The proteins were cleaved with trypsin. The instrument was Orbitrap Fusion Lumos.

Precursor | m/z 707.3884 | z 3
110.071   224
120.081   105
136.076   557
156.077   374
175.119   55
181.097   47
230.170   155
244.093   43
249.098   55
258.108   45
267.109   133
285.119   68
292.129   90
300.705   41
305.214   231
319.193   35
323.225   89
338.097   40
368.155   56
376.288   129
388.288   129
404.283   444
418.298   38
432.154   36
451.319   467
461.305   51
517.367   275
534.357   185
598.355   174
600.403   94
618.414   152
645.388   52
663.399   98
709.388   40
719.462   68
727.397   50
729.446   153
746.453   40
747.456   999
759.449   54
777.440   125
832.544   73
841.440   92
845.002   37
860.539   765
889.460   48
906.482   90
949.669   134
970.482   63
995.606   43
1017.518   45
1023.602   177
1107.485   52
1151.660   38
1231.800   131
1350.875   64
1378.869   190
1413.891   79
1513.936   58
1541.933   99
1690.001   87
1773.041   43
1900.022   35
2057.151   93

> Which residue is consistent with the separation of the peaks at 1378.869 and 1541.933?
A residue mass of 163.063, that of tyrosine (Y), matches the observed gap of 163.064.

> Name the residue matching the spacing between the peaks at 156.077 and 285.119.
The residue mass of glutamate (E) is 129.043, which matches the gap of 129.042.

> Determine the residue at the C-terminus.
Histidine (H).

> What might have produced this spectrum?
- [+304.2071]-VLK[+304.2071]PGGAFYFM[+15.9949]EH [0.99]

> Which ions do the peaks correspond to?
ion	m/z
imm. H	110.071
imm. F	120.081
imm. Y	136.076
y1	156.077
y2-H2O	267.109
y2	285.119
whole tag	305.214
y3-CH4SO	368.155
a1	376.288
b1	404.283
y3	432.154
b2	517.367
b10++	845.002
b3	949.669
y10-CH4SO	1107.485
b7	1231.800
a8	1350.875
b8	1378.869
a9	1513.936
b9	1541.933

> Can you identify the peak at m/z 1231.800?
Ion b7 is the peak at m/z 1231.800: the first 7 residues (VLKPGGA), charge 1+.

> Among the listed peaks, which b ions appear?
b1, b2, b3, b7, b8, b9 and b10.

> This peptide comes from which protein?
UbiE1 (Tmt1a, Q1XG79), residues 163 to 175.